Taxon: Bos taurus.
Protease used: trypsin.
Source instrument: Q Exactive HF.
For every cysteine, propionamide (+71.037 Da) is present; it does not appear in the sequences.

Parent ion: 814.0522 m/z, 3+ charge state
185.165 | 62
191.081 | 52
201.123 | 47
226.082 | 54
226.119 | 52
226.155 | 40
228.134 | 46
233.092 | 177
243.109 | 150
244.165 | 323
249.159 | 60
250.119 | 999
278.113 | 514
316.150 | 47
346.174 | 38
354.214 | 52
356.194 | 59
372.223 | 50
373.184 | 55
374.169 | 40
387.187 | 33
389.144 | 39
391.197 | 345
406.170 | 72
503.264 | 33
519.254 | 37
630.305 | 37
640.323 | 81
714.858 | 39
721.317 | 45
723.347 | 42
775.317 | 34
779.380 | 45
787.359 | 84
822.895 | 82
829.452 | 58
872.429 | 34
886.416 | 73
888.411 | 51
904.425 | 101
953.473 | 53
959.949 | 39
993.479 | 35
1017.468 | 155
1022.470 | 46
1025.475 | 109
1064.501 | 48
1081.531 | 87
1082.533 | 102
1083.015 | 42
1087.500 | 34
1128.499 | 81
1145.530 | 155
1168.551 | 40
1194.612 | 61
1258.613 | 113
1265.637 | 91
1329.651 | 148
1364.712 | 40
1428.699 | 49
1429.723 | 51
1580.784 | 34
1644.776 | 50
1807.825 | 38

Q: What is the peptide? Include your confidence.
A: NYINQYSEVAIQMVM(ox)HMQPK
Est. probability: 98%
Other candidates: none close

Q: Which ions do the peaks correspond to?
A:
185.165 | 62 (none)
191.081 | 52 (none)
201.123 | 47 (none)
226.082 | 54 (none)
226.119 | 52 (internal-QP)
226.155 | 40 (y2-H2O)
228.134 | 46 (internal-IN)
233.092 | 177 (none)
243.109 | 150 (internal-NQ)
244.165 | 323 (y2)
249.159 | 60 (none)
250.119 | 999 (a2)
278.113 | 514 (b2)
316.150 | 47 (internal-SEV)
346.174 | 38 (none)
354.214 | 52 (y3-H2O)
356.194 | 59 (internal-INQ)
372.223 | 50 (y3)
373.184 | 55 (b3-H2O)
374.169 | 40 (b3-NH3)
387.187 | 33 (internal-SEVA)
389.144 | 39 (none)
391.197 | 345 (b3)
406.170 | 72 (internal-NQY)
503.264 | 33 (y4)
519.254 | 37 (internal-YINQ)
630.305 | 37 (none)
640.323 | 81 (y5)
714.858 | 39 (y12++)
721.317 | 45 (none)
723.347 | 42 (none)
775.317 | 34 (none)
779.380 | 45 (y13++)
787.359 | 84 (y6)
822.895 | 82 (y14++)
829.452 | 58 (none)
872.429 | 34 (y15-CH4SO++)
886.416 | 73 (y7)
888.411 | 51 (none)
904.425 | 101 (y15++)
953.473 | 53 (y8-CH4SO)
959.949 | 39 (y16-NH3++)
993.479 | 35 (y17-CH4SO++)
1017.468 | 155 (y8)
1022.470 | 46 (none)
1025.475 | 109 (y17++)
1064.501 | 48 (none)
1081.531 | 87 (y9-CH4SO)
1082.533 | 102 (y9-CH4SO iso1)
1083.015 | 42 (none)
1087.500 | 34 (none)
1128.499 | 81 (y9-NH3)
1145.530 | 155 (y9)
1168.551 | 40 (none)
1194.612 | 61 (y10-CH4SO)
1258.613 | 113 (y10)
1265.637 | 91 (none)
1329.651 | 148 (y11)
1364.712 | 40 (y12-CH4SO)
1428.699 | 49 (y12)
1429.723 | 51 (none)
1580.784 | 34 (y14-CH4SO)
1644.776 | 50 (y14)
1807.825 | 38 (y15)

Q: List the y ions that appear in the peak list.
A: y2, y3, y4, y5, y6, y7, y8, y9, y10, y11, y12, y13, y14, y15 and y17.